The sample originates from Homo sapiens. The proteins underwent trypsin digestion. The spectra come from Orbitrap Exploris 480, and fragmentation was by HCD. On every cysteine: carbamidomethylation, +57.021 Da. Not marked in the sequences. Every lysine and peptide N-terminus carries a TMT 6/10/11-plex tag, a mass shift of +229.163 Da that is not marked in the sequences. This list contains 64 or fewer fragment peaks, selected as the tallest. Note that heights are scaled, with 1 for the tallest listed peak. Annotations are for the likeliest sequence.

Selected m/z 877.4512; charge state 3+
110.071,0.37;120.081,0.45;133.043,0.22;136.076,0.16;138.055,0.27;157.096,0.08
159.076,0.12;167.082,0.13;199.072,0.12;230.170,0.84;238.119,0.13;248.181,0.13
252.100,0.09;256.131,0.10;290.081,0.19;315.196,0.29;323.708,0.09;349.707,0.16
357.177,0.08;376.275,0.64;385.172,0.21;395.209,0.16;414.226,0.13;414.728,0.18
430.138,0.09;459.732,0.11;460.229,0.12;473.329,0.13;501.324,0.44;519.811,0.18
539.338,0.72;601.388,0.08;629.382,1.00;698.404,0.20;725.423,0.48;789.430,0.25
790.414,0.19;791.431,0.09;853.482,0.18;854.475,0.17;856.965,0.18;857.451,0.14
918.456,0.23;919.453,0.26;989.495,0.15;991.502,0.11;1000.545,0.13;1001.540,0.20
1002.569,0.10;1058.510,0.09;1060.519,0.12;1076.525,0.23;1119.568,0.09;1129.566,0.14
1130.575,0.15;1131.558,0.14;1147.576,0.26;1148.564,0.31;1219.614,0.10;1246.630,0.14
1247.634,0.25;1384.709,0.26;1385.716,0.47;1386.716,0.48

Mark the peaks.
120.08 is immonium F | 133.04 is immonium C(cam) | 136.08 is immonium Y | 159.08 is internal AS | 230.17 is intact tag | 238.12 is internal PSA-H2O | 256.13 is internal PSA | 290.08 is internal CE | 376.28 is y1 | 385.17 is internal PSAE | 473.33 is a3 | 501.32 is b3 | 539.34 is y2 | 601.39 is a4 | 629.38 is b4 | 725.42 is y3 | 853.48 is y4 | 918.46 is b6 | 919.45 is b6 13C | 989.50 is b7 | 1000.55 is y5 | 1058.51 is b8-H2O | 1076.53 is b8 | 1246.63 is b10 | 1384.71 is y9

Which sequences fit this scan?
GTLQCEASAVPSAEFQWYK 99%